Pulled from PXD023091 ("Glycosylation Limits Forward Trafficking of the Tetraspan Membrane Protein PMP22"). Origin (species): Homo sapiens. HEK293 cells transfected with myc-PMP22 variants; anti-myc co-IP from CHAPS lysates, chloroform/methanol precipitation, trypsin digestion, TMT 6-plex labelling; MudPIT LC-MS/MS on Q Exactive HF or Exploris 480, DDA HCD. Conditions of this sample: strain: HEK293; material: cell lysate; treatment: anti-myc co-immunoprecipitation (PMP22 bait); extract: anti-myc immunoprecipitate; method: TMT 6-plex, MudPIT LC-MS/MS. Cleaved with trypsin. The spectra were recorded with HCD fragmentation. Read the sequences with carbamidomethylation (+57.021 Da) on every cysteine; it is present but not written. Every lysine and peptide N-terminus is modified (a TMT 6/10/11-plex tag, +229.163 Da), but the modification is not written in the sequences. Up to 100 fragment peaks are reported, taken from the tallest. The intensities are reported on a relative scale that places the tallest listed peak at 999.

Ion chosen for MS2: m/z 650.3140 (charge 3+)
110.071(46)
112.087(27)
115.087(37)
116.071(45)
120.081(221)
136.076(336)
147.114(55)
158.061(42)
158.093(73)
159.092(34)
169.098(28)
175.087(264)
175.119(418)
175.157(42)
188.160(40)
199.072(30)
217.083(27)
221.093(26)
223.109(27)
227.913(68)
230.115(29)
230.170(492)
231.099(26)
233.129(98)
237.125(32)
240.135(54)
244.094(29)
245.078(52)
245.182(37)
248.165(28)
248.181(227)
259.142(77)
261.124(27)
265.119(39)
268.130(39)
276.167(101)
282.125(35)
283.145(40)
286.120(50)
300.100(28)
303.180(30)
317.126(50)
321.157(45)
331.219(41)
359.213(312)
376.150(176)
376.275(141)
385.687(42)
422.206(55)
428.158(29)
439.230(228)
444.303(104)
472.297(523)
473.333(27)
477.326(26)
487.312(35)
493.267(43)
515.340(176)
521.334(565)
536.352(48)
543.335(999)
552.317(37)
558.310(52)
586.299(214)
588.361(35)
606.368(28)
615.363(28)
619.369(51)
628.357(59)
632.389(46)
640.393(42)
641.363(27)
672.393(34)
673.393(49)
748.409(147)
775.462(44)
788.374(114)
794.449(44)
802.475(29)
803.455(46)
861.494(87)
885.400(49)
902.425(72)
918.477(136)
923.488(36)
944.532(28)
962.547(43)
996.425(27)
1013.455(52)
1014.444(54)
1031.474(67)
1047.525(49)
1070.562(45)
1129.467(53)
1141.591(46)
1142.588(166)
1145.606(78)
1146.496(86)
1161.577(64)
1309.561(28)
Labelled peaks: 543.335: b3, 472.297: b2, 230.170: tag ion, 175.119: y1, 136.076: imm(Y), 359.213: b1, 439.230: y3, 120.081: imm(F), 586.299: y4, 515.340: a3, 376.150: int PYD, 918.477: b6, 788.374: y5, 444.303: a2, 276.167: y2, 233.129: int PY-CO, 1146.496: y8, 259.142: y2-NH3, 158.093: y1-NH3, 902.425: y6, 1031.474: y7, 1161.577: b8, 422.206: y3-NH3, 1014.444: y7-NH3, 1129.467: y8-NH3, 1013.455: y7-H2O, 245.078: int DE, 317.126: int NW[Oxidation], 885.400: y6-NH3, 1047.525: b7, 803.455: b5, 775.462: a5, 640.393: b4, 385.687: y5-H2O^2, 331.219: a1, 265.119: int YT, 159.092: imm(W), 237.125: int YT-CO, 244.094: int EN, 169.098: int AP, 1309.561: y9, 217.083: int DE-CO, 261.124: int PY, 112.087: imm(R-NH3)
Proposed peptides:
* ELAPYDENW[Oxidation]FYTR (fairly high, 90%)
PTMs: oxidation on W9
Elemental formula: C88[13C]4H126N19[15N]O27
Monoisotopic mass: 1947.9206 Da
Neutral mass: 1947.920 Da
Order not shown by the fragments: none